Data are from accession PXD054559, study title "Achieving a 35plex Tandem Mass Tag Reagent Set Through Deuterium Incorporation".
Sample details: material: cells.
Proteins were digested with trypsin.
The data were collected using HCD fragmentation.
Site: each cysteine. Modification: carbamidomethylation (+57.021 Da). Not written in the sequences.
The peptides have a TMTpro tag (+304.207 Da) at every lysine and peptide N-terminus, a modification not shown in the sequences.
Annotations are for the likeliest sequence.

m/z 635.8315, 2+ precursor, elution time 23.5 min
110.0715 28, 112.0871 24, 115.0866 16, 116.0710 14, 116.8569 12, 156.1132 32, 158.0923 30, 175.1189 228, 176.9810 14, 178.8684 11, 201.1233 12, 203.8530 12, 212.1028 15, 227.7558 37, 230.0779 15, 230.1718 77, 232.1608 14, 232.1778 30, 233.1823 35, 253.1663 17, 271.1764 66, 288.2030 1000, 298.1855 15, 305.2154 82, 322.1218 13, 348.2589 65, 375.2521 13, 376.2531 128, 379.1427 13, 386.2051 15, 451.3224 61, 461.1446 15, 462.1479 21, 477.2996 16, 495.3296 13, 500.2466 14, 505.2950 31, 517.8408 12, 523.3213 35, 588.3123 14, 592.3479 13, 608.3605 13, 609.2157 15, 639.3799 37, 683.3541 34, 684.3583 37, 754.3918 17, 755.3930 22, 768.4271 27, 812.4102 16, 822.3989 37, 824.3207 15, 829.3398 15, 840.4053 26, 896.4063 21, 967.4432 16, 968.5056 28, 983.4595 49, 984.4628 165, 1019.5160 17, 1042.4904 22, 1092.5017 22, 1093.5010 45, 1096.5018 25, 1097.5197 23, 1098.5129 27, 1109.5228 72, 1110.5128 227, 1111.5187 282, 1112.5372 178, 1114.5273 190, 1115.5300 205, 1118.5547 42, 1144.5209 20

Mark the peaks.
175.1189	y1
288.2030	y2
588.3123	y6
376.2531	b1
523.3213	b2
683.3541	b3
754.3918	b4
983.4595	b7
158.0923	y1-NH3
271.1764	y2-NH3
386.2051	y3-NH3
500.2466	y5-NH3
348.2589	a1
495.3296	a2
230.0779	int(GGD)
379.1427	int(FCA)
112.0871	immonium R-NH3
305.2154	intact tag

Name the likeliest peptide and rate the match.
AFCAGGDIR
ID confidence: 0.98
Other candidates: none in contention

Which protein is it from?
3-hydroxyisobutyryl-CoA hydrolase, mitochondrial (HIBCH, Q6NVY1), residues 93 to 101.

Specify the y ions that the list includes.
y1, y2 and y6.

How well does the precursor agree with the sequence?
The deviation from the calculated m/z of 635.8303 is +1.9 ppm.

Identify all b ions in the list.
b1, b2, b3, b4 and b7.